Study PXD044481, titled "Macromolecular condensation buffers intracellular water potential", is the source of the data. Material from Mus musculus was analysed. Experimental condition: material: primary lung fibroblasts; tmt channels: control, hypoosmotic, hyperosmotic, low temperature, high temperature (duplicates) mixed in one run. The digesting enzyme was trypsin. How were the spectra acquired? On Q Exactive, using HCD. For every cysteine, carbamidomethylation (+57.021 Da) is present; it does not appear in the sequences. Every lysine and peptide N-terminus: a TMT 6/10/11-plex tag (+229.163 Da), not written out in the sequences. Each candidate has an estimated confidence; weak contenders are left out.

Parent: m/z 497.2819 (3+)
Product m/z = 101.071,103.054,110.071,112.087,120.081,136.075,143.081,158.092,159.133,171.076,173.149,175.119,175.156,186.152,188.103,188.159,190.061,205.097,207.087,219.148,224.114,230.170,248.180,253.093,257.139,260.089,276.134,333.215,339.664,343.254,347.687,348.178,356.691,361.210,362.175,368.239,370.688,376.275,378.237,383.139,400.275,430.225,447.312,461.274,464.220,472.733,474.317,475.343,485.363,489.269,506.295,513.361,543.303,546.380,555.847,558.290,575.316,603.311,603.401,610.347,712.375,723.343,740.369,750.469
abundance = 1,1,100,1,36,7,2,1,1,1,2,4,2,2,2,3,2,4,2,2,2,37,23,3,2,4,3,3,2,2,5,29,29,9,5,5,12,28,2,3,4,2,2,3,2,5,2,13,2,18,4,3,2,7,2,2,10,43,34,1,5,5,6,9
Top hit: MQNHFGAVK
ID confidence: 99%
Mods: only the fixed ones
Monoisotopic mass: 1488.8277 Da
Mass error: -2.6 ppm
Share of listed intensity explained: 70%
Cleavages seen: 8 of 8
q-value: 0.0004
From protein: Nuclear pore complex protein Nup54 (Nup54, Q8BTS4)
Residues: 443-451
Species: Mus musculus
Order not shown by the fragments: none
Ions assigned:
m/z 101.071: imm. Q
m/z 110.071: imm. H
m/z 120.081: imm. F
m/z 205.097: internal FG
m/z 230.170: whole tag
m/z 276.134: internal FGA
m/z 333.215: a1
m/z 361.210: b1
m/z 362.175: b4-NH3++
m/z 370.688: b4++
m/z 376.275: y1
m/z 461.274: a2
m/z 464.220: b6-NH3++
m/z 472.733: b6++
m/z 475.343: y2
m/z 489.269: b2
m/z 546.380: y3
m/z 575.316: a3
m/z 603.311: b3
m/z 603.401: y4
m/z 712.375: a4
m/z 723.343: b4-NH3
m/z 740.369: b4
m/z 750.469: y5